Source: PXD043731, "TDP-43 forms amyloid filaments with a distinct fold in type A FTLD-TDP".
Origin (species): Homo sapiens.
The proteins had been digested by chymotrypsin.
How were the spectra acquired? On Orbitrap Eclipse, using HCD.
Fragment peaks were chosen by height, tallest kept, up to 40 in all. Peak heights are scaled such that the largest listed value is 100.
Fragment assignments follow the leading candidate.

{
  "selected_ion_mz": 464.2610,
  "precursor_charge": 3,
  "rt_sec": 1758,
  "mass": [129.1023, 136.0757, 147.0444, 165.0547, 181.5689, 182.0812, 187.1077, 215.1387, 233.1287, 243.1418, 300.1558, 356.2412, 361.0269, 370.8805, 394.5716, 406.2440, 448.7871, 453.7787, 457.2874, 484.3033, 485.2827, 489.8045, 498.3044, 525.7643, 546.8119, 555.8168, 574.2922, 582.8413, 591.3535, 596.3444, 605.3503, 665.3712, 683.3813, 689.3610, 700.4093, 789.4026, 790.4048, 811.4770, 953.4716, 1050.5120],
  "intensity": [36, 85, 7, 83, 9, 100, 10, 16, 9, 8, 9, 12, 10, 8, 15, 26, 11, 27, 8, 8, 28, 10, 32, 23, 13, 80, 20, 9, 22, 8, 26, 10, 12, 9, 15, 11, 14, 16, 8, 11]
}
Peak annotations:
y1 182.08
immonium Y 136.08
b10(2+) 555.82
b9(2+) 498.30
b4 485.28
b8-H2O(2+) 453.78
b7(2+) 406.24
b11(2+) 605.35
b7 811.48
b10-H2O(2+) 546.81
b3 356.24
b6 683.38
b6-H2O 665.37
int LAD 300.16
b11-H2O(2+) 596.34
b4(2+) 243.14
a4 457.29
Peptide: RAKEPTKLADVY
Estimated probability: 0.99
PTMs: none
Molecular formula: C62H103N17O19
Monoisotopic mass: 1389.7616 Da
Share of listed intensity explained: 57%
Backbone bonds with an ion: 7 of 11
Precursor neutral mass: 1389.761 Da
Order taken from the database: R1-K3, P5-T6, L8-A9